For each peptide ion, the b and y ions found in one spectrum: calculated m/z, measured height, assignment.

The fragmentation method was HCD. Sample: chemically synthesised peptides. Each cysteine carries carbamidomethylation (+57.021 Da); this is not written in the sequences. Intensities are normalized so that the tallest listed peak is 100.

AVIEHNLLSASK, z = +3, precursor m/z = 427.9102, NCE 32
147.11 28 y1
171.11 43 b2
234.14 47 y2
305.18 17 y3
392.21 50 y4
435.25 100 y8(2+)
499.77 16 y9(2+)
505.30 23 y5
550.30 2 b5
556.31 25 y10(2+)
605.84 3 y11(2+)
618.38 14 y6
664.34 6 b6
732.43 31 y7
777.43 3 b7
869.48 16 y8
998.53 6 y9

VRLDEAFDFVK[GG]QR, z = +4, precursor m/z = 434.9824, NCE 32
175.12 15 y1
242.65 4 b4(2+)
256.18 11 b2
273.16 3 y3(2+)
303.18 36 y2
307.17 5 b5(2+)
322.70 8 y4(2+)
342.69 1 b6(2+)
369.26 4 b3
396.23 8 y5(2+)
416.22 2 b7(2+)
453.74 2 y6(2+)
484.29 61 b4
527.28 2 y7(2+)
545.32 100 y3
613.33 84 b5
644.38 49 y4
684.37 56 b6
791.45 24 y5
831.44 4 b7
906.48 21 y6
946.46 15 b8
1053.55 1 y7
1093.53 2 b9

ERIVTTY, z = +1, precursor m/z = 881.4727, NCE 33
182.08 5 y1
283.13 26 y2
286.15 68 b2
384.18 6 y3
399.24 18 b3
483.24 8 y4
498.30 29 b4
599.35 19 b5
700.40 53 b6
752.43 100 y6

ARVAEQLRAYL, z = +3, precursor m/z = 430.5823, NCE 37
132.10 31 y1
228.15 24 b2
264.15 2 b5(2+)
295.17 5 y2
327.21 21 b3
328.18 2 b6(2+)
382.23 1 y6(2+)
398.25 41 b4
462.77 100 b8(2+)
498.29 20 b9(2+)
522.30 29 y4
527.29 38 b5
579.82 7 b10(2+)
635.39 29 y5
655.35 20 b6
763.45 8 y6
768.44 10 b7
995.57 1 b9

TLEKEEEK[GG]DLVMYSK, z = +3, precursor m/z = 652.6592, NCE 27
147.11 22 y1
215.14 41 b2
234.14 22 y2
397.21 25 y3
528.25 39 y4
549.29 11 y8(2+)
551.27 7 b8(2+)
608.79 9 b9(2+)
613.81 7 y9(2+)
627.32 38 y5
665.33 15 b10(2+)
730.36 11 b6
740.40 23 y6
806.90 25 y12(2+)
855.43 35 y7
859.40 14 b7
871.42 100 y13(2+)
927.96 10 y14(2+)

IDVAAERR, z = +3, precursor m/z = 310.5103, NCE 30
166.11 29 y2(2+)
175.12 83 y1
229.12 6 b2
266.15 8 y4(2+)
301.67 39 y5(2+)
331.22 12 y2
351.21 100 y6(2+)
378.21 3 b7(2+)
408.72 99 y7(2+)
460.26 4 y3
531.30 12 y4
602.34 22 y5

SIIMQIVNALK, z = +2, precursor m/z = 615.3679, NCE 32
147.11 28 y1
201.12 100 b2
260.20 21 y2
314.21 49 b3
331.23 12 y3
393.25 4 y7(2+)
445.28 26 y4
458.77 5 y8(2+)
544.35 37 y5
573.31 4 b5
657.43 42 y6
686.39 4 b6
785.49 65 y7
899.50 5 b8
916.53 81 y8
1029.61 47 y9

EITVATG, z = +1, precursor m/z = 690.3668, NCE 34
177.09 28 y2
243.13 36 b2
248.12 19 y3
344.18 100 b3
443.25 19 b4
514.29 26 b5
615.33 28 b6

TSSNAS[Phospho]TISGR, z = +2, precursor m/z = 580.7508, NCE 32
175.12 43 y1
189.09 72 b2
232.14 29 y2
319.17 100 y3
390.16 6 b4
432.26 54 y4
443.19 14 y8(2+)
461.20 11 b5
533.30 59 y5
700.30 79 y6
771.34 20 y7
972.41 61 y9

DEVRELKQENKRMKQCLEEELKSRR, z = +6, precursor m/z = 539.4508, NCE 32
175.12 47 y1
245.08 21 b2
330.22 35 y5(2+)
394.74 18 y6(2+)
418.25 6 y3
459.26 47 y7(2+)
483.25 15 y11(3+)
499.77 6 b8(2+)
509.27 9 b12(3+)
523.78 100 y8(2+)
525.95 6 y12(3+)
564.29 12 b9(2+)
580.33 35 y9(2+)
595.65 6 b14(3+)
629.29 32 b5
638.34 9 b15(3+)
660.34 21 y10(2+)
702.37 12 y16(3+)
724.37 26 y11(2+)
742.37 15 b6
745.39 12 y17(3+)
788.42 12 y12(2+)

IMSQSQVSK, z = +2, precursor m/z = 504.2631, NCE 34
147.11 7 y1
234.14 17 y2
245.13 14 b2
333.21 7 y3
461.27 4 y4
548.30 21 y5
676.36 8 y6
763.39 100 y7
894.43 36 y8

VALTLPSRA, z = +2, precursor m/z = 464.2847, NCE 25
171.11 39 b2
272.17 6 y5(2+)
284.20 14 b3
333.19 1 y3
379.23 13 y7(2+)
385.24 15 b4
430.24 100 y4
498.33 6 b5
543.32 40 y5
644.37 67 y6
757.46 36 y7
828.49 12 y8

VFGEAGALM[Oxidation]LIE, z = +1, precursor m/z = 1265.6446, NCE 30
247.14 15 b2
304.17 11 b3
433.21 19 b4
504.25 19 b5
521.26 24 y4
561.27 27 b6
632.30 99 b7
634.35 12 y5
745.39 98 b8
833.44 6 y8
892.42 100 b9
1005.51 45 b10
1019.51 10 y10
1118.59 8 b11